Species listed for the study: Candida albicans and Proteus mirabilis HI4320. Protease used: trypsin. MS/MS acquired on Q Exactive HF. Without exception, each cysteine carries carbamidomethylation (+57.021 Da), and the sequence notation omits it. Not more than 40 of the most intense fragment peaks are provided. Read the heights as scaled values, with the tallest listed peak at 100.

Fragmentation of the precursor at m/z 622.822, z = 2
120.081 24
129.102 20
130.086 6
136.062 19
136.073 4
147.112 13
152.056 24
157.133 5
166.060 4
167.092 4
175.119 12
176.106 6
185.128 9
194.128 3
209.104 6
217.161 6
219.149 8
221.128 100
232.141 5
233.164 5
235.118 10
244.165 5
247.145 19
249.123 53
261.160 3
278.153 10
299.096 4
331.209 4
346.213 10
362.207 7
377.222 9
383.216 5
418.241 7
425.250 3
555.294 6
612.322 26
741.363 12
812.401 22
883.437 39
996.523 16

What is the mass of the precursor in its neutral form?
Multiplying (m/z − 1.00728) by 2 gives a neutral mass of 1243.629 Da.

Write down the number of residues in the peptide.
Its length is 12 residues.

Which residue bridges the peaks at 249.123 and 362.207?
A residue mass of 113.084, that of leucine or isoleucine (L/I), matches the observed gap of 113.084.

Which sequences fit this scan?
1) TFIAAEGHSVGR	0.99

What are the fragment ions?
  221.128 a2+
  249.123 b2+
  883.437 y9+
  612.322 y6+
  120.081 immonium F
  812.401 y8+
  996.523 y10+
  175.119 y1+
  741.363 y7+
  185.128 internal IA
  418.241 y4+
  362.207 b3+
  157.133 internal IA-CO
  232.141 y2+
  233.164 internal FI-CO
  331.209 y3+
  261.160 internal FI

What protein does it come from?
Phosphoglycerate kinase (pgk, B4EUH8, Proteus mirabilis), residues 220 to 231.

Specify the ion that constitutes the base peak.
m/z 221.128: a2+, the first 2 residues (TF), charge 1+, minus CO.

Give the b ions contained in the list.
b2 and b3.

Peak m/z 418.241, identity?
Peak m/z 418.241 -> y4+: the last 4 residues (SVGR), charge 1+.